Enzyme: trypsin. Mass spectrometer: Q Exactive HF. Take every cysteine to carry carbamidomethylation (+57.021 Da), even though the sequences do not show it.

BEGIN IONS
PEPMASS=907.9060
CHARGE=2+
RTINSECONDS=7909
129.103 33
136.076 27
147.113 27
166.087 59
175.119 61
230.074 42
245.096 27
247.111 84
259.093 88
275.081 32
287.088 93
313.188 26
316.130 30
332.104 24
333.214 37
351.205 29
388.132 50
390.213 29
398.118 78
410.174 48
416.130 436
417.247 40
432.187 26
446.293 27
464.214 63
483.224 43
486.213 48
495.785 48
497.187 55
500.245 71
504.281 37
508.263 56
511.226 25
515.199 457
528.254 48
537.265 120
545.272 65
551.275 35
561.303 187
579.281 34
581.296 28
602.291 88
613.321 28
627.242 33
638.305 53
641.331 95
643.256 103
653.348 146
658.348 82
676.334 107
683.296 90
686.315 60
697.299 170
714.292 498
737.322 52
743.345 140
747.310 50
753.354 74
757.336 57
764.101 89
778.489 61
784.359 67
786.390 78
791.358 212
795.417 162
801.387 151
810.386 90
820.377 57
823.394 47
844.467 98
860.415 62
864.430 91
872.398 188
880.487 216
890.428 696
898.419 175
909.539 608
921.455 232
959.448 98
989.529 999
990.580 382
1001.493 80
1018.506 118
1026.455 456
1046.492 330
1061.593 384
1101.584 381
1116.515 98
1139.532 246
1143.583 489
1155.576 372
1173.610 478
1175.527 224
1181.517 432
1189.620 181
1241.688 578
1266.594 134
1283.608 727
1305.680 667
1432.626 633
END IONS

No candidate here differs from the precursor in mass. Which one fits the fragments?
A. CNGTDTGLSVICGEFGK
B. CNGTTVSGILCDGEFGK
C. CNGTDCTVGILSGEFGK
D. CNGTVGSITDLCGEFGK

Candidate D, CNGTVGSITDLCGEFGK. Counting the matched b and y ions gives 7 for A, 5 for B, 5 for C and 10 for D.

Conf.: 99%
Labelled peaks: 129.103 -> y1-H2O | 147.113 -> y1 | 275.081 -> b2 | 332.104 -> b3 | 351.205 -> y3 | 416.130 -> b4-NH3 | 515.199 -> b5-NH3 | 537.265 -> y5 | 697.299 -> y6 | 810.386 -> y7 | 872.398 -> b9-H2O | 1026.455 -> y9 | 1139.532 -> y10 | 1283.608 -> y12